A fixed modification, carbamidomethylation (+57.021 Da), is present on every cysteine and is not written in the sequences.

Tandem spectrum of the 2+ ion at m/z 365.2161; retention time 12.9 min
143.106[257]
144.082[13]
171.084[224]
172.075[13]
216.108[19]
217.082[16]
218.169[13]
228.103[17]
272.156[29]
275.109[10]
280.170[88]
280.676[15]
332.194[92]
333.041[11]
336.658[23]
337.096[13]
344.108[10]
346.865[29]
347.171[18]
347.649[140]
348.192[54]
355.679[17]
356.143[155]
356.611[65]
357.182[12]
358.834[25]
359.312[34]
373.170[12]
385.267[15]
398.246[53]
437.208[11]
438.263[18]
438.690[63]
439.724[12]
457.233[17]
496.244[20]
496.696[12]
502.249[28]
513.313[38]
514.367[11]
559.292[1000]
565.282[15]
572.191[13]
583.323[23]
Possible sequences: {"GILNGQK": "60%"}
Observed mass: 728.418 Da
Marked peaks: 280.170 y5++ | 280.676 y5++ 13C | 332.194 y3 | 398.246 b4 | 583.323 b6

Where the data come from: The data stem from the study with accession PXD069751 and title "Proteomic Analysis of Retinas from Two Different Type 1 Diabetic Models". organism=Mus musculus. Sample conditions: material: retina. Digestion enzyme: trypsin. These are CID spectra acquired on Orbitrap Eclipse.